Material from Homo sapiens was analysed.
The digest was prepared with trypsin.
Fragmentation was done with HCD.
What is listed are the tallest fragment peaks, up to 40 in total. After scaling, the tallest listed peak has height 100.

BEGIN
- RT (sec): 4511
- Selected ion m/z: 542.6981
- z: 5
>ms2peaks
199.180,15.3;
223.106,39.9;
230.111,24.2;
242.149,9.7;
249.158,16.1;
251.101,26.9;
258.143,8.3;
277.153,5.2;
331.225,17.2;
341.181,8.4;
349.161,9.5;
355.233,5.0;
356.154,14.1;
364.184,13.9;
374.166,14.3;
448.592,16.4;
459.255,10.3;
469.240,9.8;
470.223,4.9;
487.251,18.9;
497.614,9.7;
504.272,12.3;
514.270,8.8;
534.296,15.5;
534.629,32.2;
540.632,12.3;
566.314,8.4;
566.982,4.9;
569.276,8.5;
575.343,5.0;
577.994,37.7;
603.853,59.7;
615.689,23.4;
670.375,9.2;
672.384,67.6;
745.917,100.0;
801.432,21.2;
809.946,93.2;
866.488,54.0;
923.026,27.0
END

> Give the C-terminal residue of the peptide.
R, arginine.

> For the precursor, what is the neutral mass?
(m/z − 1.00728) × 5 = 2708.454 Da.

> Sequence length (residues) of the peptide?
23 amino acid residues.

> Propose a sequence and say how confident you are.
TQSGLQSYLLQFHGLVRLVHQER - 99%

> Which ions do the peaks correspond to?
569.28 is y4, 575.34 is y9++, 603.85 is y10++, 672.38 is y11++, 448.59 is y11+++, 745.92 is y12++, 497.61 is y12+++, 809.95 is y13++, 866.49 is y14++, 577.99 is y14+++, 923.03 is y15++, 615.69 is y15+++, 230.11 is b2, 374.17 is b4, 487.25 is b5, 801.43 is y13-NH3++, 356.15 is b4-H2O, 469.24 is b5-H2O, 470.22 is b5-NH3, 459.26 is a5, 223.11 is internal-SY-CO, 242.15 is internal-LQ, 249.16 is internal-YL-CO, 251.10 is internal-SY, 258.14 is internal-SGL, 277.15 is internal-YL, 355.23 is internal-LLQ, 364.18 is internal-SYL

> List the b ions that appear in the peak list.
b2, b4 and b5.